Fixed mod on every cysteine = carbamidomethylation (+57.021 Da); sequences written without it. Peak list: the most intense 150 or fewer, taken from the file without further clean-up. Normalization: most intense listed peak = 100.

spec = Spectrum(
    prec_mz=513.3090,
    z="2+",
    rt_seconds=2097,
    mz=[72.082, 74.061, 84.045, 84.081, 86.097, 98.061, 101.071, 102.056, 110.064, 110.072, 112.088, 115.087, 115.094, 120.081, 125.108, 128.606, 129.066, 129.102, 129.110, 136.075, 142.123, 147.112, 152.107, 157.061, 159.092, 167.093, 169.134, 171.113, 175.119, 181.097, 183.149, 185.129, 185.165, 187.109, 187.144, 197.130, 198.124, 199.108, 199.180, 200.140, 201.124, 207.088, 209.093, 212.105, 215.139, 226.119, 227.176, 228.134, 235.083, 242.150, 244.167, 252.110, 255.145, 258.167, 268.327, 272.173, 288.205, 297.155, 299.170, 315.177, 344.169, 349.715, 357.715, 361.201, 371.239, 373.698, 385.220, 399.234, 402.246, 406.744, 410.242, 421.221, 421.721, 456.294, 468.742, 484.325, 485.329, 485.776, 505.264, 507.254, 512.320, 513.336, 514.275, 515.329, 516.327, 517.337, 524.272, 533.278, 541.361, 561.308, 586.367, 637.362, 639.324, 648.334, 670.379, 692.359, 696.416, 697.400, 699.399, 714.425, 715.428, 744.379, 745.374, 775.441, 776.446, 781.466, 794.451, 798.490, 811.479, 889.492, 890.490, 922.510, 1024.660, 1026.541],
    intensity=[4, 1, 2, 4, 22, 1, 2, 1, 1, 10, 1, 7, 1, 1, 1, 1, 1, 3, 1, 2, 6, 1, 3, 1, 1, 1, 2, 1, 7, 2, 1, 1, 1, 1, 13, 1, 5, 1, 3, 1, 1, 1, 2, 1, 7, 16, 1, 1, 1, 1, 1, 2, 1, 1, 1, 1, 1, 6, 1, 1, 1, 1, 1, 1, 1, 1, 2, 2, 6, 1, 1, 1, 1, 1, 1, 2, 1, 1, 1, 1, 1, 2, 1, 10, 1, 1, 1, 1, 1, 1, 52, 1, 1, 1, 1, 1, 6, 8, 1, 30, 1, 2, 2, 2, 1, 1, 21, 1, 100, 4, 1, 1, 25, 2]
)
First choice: LTPQAINIR
Estimated confidence: 99%
Modifications: none
Theoretical neutral mass: 1024.6029 Da
Error: +0.5 ppm
Intensity explained: 70%
Protein: Eukaryotic translation initiation factor 2 subunit alpha (SUI2, Q5AAU7)
Interpreted peaks: y1 (175.12) | y2 (288.21) | y3 (402.25) | y4 (515.33) | y4 2+ (258.17) | y5 (586.37) | y6 (714.43) | y6 2+ (357.72) | y7 (811.48) | b2 (215.14) | y3-NH3 (385.22) | y6-NH3 (697.40) | y7-NH3 (794.45) | b2-H2O (197.13) | a2 (187.14) | int(TP-CO) (171.11) | int(TP-H2O) (181.10) | int(AI) (185.13) | int(PQ-CO) (198.12) | int(TP) (199.11) | int(IN-CO) (200.14) | int(PQ) (226.12) | int(IN) (228.13) | int(PQA) (297.16) | int(AIN) (299.17) | int(PQAI) (410.24) | imm T (74.06) | imm Q-NH3 (84.05) | imm L/I (86.10) | imm Q (101.07) | imm R-NH3 (112.09) | y6 M+1 (715.43)

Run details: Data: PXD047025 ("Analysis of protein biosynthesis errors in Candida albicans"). The sample material stems from Candida albicans. Glass-bead lysis, then 12% SDS-PAGE with 8 gel fractions per lane and in-gel tryptic digestion. C18 nanoLC with a 92 min gradient on a Q Exactive, DDA top-10 HCD. Reinjections used exclusion lists of the most abundant peptides. Sample conditions: strain: T0; genotype: wild type; material: cells; medium: YPD; time: exponential phase (OD 1.0-1.5). Protein cleavage by trypsin. The measurements were made on Q Exactive.